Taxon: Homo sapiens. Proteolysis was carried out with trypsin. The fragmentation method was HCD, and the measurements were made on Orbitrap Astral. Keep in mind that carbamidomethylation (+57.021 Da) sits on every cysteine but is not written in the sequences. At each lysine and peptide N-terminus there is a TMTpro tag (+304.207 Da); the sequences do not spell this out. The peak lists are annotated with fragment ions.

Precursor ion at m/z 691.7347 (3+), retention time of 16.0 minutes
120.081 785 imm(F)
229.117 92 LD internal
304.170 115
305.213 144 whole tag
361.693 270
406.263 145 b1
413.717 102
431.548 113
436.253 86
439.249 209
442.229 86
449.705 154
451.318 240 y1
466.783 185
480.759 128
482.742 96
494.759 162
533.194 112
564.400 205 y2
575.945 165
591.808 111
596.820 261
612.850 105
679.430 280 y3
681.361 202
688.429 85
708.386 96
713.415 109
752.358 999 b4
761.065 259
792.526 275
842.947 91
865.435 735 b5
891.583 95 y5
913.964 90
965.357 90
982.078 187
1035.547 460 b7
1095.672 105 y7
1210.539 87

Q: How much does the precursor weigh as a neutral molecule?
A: In daltons, 2072.182, from (m/z − 1.00728) × 3.

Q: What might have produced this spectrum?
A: TECGLLGFVLDLK (firm)

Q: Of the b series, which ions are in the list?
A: b1, b4, b5 and b7.

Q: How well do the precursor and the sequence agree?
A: The calculated m/z equals 691.7352; accordingly, the error equals -0.7 ppm.